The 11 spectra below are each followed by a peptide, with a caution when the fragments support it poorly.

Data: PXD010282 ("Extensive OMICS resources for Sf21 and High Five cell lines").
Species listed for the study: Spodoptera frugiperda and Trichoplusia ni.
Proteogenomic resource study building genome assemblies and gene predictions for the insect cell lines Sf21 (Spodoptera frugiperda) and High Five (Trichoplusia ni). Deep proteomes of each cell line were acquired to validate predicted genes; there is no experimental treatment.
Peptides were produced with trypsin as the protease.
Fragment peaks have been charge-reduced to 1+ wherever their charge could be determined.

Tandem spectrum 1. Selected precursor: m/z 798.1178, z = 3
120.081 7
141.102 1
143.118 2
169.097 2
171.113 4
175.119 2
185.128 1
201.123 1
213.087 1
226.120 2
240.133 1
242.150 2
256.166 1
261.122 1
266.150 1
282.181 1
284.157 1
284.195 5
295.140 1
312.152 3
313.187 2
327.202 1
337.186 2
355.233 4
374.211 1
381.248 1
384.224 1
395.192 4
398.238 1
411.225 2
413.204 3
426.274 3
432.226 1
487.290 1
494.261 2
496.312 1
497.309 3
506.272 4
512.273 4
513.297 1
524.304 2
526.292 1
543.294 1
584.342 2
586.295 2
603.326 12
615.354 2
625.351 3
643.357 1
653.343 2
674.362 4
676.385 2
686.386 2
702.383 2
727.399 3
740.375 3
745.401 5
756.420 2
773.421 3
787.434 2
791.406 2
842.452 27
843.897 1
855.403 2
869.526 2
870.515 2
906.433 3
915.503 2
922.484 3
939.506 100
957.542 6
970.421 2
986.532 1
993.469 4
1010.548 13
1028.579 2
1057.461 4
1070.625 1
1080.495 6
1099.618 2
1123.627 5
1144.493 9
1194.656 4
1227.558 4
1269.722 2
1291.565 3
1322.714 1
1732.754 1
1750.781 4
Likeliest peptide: AVLAAASPYLLQALAPPAAPPAYR
Reliability: high
Could also be: none close
PTMs: none; Error: +0.0 ppm; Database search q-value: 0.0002; Source protein: Kelch-like protein diablo (LOC113493712, A0A7E5VGR5); Measured neutral mass: 2391.332 Da
Interpreted peaks:
y1 +R 175.119
y4 +PAY 506.272
y5 +P 603.326
y6 +A 674.362
y7 +A 745.401
y8 +P 842.452
y9 +P 939.506
y10 +A 1010.548
y11 +L 1123.627
y12 +A 1194.656
y13 +Q 1322.714
b2 +AV 171.113
b3 +L 284.195
b4 +A 355.233
b5 +A 426.274
b6 +A 497.309
b7 +S 584.342
b10 +PYL 957.542
b11 +L 1070.625
b13 +QA 1269.722
y5-NH3 586.295
y9-NH3 922.484
a2 143.118
internal-AP-CO 141.102
internal-AP 169.097
internal-LA 185.128
internal-PAA 240.133
internal-LQ 242.150
internal-LAA 256.166
internal-PY 261.122
internal-APP 266.150
internal-LAP 282.181
internal-LQA 313.187
internal-LAAA 327.202
internal-APPA 337.186
internal-PYL 374.211
internal-QALA 384.224
internal-PYLL 487.290
internal-PYLLQ 615.354
internal-PYLLQA 686.386

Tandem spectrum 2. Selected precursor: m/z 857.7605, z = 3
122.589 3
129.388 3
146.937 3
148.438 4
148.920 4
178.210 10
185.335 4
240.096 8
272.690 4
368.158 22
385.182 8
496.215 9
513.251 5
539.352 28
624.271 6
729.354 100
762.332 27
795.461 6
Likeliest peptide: [Gln->pyro-Glu]-QQQQQQQQQQQQQQQQPPVVK
Reliability: fairly high
Could also be: none close
PTMs: cyclisation to pyroglutamate on the N-terminus; Error: +0.4 ppm; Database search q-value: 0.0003; Source protein: Ankyrin repeat and zinc finger domain-containing protein 1-like (LOC113501801, A0A7E5WDU0); Measured neutral mass: 2570.260 Da
Interpreted peaks:
y5 539.352
y7 +QQ 795.461
b2 +[Gln->pyro-Glu]-QQ 240.096
b3 +Q 368.158
b4 +Q 496.215
b5 +Q 624.271
internal-QQQ 385.182

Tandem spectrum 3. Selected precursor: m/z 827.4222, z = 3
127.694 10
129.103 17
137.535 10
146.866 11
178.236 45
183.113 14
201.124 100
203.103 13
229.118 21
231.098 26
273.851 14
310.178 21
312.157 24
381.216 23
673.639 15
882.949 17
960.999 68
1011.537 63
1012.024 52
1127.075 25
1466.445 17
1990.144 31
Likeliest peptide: EVTETGVELSNEERNLLSVAYK
Reliability: fairly high
Could also be: none close
PTMs: none; Error: +0.2 ppm; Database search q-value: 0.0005; Measured neutral mass: 2479.245 Da
Interpreted peaks:
y2 +YK 310.178
y3 +A 381.216
y15 2+ 882.949
y17 2+ +GV 960.999
y18 2+ +T 1011.537
b2 +EV 229.118
y1-H2O 129.103
b3-H2O 312.157
a2 201.124
internal-TE-CO 203.103
internal-TE 231.098

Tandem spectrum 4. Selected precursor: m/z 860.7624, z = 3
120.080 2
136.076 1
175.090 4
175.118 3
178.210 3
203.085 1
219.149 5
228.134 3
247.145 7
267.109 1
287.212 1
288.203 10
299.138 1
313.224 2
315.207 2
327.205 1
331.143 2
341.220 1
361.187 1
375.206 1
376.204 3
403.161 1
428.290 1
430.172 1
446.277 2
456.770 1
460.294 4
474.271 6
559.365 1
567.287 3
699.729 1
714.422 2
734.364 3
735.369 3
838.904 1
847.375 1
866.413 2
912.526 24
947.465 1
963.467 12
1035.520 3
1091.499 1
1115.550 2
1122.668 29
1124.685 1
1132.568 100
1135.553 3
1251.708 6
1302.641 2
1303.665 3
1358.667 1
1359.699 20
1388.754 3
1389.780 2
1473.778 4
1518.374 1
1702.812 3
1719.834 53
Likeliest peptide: MAQQYYLMYHEPIPTAQLVQR
Reliability: fairly high
Could also be: none close
PTMs: none; Error: -0.4 ppm; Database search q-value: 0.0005; Measured neutral mass: 2579.265 Da
Interpreted peaks:
y1 +R 175.118
y6 714.422
y8 +PT 912.526
y8 2+ 456.770
y10 +PI 1122.668
y11 +E 1251.708
y12 +H 1388.754
b2 +MA 203.085
b3 +Q 331.143
a2 175.090
internal-QLV 341.220
internal-YHE 430.172
imm Y 136.076

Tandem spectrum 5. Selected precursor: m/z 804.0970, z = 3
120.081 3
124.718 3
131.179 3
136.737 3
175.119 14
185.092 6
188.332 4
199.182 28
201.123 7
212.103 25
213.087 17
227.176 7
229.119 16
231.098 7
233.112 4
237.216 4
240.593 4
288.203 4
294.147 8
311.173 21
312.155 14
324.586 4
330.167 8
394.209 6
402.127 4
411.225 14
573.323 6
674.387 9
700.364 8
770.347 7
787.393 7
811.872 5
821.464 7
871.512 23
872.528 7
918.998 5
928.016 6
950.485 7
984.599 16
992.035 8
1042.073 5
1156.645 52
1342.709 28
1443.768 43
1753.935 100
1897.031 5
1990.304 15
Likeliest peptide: ETVVEVPNVTWGDIGGLQNVKR
Reliability: fairly high
Could also be: none close
PTMs: none; Error: +1.6 ppm; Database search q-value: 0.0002; Measured neutral mass: 2409.269 Da
Interpreted peaks:
y1 +R 175.119
y8 871.512
y9 +I 984.599
y11 +GD 1156.645
y12 +W 1342.709
y13 +T 1443.768
y16 +PNV 1753.935
b2 +ET 231.098
b3 +V 330.167
b2-H2O 213.087
b3-H2O 312.155
b4-H2O 411.225
b9-NH3 950.485
internal-TV 201.123
internal-PN 212.103
internal-VE 229.119
internal-VPN 311.173

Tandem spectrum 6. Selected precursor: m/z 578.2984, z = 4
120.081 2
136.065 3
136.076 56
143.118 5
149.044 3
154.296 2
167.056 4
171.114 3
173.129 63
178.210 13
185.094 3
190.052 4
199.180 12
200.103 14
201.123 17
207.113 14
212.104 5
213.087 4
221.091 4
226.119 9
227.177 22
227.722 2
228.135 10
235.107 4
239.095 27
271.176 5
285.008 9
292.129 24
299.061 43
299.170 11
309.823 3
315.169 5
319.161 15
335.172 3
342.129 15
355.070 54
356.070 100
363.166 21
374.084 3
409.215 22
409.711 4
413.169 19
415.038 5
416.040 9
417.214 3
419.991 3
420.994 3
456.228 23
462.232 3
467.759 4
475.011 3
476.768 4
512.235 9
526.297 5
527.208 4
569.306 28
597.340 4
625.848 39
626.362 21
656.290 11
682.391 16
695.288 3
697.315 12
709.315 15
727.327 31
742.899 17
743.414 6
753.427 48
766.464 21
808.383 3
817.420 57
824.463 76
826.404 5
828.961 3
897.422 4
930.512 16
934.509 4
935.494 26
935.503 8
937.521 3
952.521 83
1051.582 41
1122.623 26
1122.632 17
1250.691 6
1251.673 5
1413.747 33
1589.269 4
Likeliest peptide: SINPDEAVAYGAAVQAAILHGDK
Reliability: high
Could also be: none close
PTMs: none; Error: -0.3 ppm; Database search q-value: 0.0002; Measured neutral mass: 2309.164 Da
Interpreted peaks:
y3 +GDK 319.161
y4 +H 456.228
y5 +L 569.306
y6 +I 682.391
y6 3+ 228.135
y7 +A 753.427
y8 +A 824.463
y9 +Q 952.521
y9 2+ 476.768
y10 +V 1051.582
y10 2+ 526.297
y11 +A 1122.623
y12 2+ +A 597.340
y13 +G 1250.691
y13 2+ 625.848
y14 +Y 1413.747
y15 2+ +A 742.899
b2 +SI 201.123
b3 +N 315.169
b6 +PDE 656.290
b7 +A 727.327
b8 +V 826.404
b9 +A 897.422
y9-H2O 934.509
y9-NH3 935.494
y9-H2O 2+ 467.759
b7-H2O 709.315
b8-H2O 808.383
a2 173.129
internal-AV-CO 143.118
internal-AV 171.114
internal-PD-CO 185.094
internal-IL-CO 199.180
internal-QA 200.103
internal-AY-CO 207.113
internal-NP 212.104
internal-PD 213.087
internal-YG 221.091
internal-IL 227.177
internal-AY 235.107
internal-AYG 292.129
internal-AVQ 299.170
internal-PDE 342.129
internal-AYGA 363.166
internal-PDEA 413.169
internal-PDEAV 512.235
imm Y 136.076

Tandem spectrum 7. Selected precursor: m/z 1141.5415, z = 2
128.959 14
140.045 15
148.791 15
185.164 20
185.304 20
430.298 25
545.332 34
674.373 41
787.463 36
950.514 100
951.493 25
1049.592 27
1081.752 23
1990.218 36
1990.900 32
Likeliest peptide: IVNDDGM[Oxidation]EDLDVYIEDGIIK
Reliability: fairly high
Could also be: none close
PTMs: oxidation on M7; Error: +0.6 ppm; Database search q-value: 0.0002; Source protein: dihydropyrimidinase (LOC113497922, A0A7E5VYW0); Measured neutral mass: 2281.068 Da
Interpreted peaks:
y4 430.298
y5 +D 545.332
y6 +E 674.373
y7 +I 787.463
y8 +Y 950.514
y9 +V 1049.592
a2 185.164

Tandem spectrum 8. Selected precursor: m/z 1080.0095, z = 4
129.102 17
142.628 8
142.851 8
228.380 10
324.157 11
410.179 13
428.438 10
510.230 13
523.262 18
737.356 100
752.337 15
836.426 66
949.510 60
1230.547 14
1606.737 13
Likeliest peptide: HSNALVDVLPPEADSSISMLQADEKPDVQYSDIGGM[Oxidation]DTQK
Reliability: low
Could also be: none close
Measured neutral mass: 4316.009 Da
Interpreted peaks:
y11 1230.547
b4 410.179
b5 +L 523.262
b7 +VD 737.356
b8 +V 836.426
b9 +L 949.510
y1-H2O 129.102
internal-PPE 324.157

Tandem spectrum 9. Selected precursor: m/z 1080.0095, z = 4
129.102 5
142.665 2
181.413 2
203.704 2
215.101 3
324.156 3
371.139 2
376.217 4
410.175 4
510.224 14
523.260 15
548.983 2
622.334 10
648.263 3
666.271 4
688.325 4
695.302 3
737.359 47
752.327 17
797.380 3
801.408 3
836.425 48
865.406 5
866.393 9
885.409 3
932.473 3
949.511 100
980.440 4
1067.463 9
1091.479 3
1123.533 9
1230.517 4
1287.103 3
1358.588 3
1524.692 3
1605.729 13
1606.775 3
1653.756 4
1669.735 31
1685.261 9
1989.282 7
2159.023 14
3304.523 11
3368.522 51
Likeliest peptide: HSNALVDVLPPEADSSISMLQADEKPDVQYSDIGGM[Oxidation]DTQK
Reliability: fairly high
Could also be: none close
PTMs: oxidation on M36; Error: -0.3 ppm; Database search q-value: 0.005; Measured neutral mass: 4316.009 Da
Interpreted peaks:
y3 +TQK 376.217
y6 +GM[Oxidation]D 695.302
y7 +G 752.327
y8 +I 865.406
y9 +D 980.440
y10 +S 1067.463
y11 +Y 1230.517
y12 +Q 1358.588
y15 +PDV 1669.735
y31 3368.522
b4 410.175
b5 +L 523.260
b6 +V 622.334
b7 +D 737.359
b8 +V 836.425
b9 +L 949.511
y1-H2O 129.102
y7-CH4SO 688.325
y8-CH4SO 801.408
y15-CH4SO 1605.729
y31-CH4SO 3304.523
b9-NH3 932.473
parent 2+ 2159.023
internal-VD 215.101
internal-PPE 324.156

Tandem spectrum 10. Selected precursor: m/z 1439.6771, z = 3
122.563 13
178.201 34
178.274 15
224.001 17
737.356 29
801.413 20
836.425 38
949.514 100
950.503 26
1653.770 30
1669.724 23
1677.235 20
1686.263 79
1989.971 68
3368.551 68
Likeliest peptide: HSNALVDVLPPEADSSISM[Oxidation]LQADEKPDVQYSDIGGMDTQK
Reliability: very low
Could also be: HSNALVDVLPPEADSSISMLQADEKPDVQYSDIGGM[Oxidation]DTQK (very low)
Measured neutral mass: 4316.009 Da
Interpreted peaks, assuming the first:
y15 1653.770
y31 3368.551
y37 2+ 1989.971
b7 737.356
b8 +V 836.425
b9 +L 949.514

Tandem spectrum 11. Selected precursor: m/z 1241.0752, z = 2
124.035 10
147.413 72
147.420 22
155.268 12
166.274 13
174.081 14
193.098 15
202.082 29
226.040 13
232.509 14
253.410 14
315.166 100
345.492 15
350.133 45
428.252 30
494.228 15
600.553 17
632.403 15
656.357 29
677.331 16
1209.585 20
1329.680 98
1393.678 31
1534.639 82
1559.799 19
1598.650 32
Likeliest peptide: SNIILDVKPWDDETDM[Oxidation]VAM[Oxidation]EK
Reliability: fairly high
Could also be: none close
PTMs: oxidation on M16 and oxidation on M19; Error: -3.7 ppm; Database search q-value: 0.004; Source protein: Probable elongation factor 1-delta isoform X1 (LOC113496314, A0A7E5VSF0); Measured neutral mass: 2480.136 Da
Interpreted peaks:
y4 494.228
y13 1598.650
b2 +SN 202.082
b3 +I 315.166
b4 +I 428.252
b6 +LD 656.357
y13-CH4SO 1534.639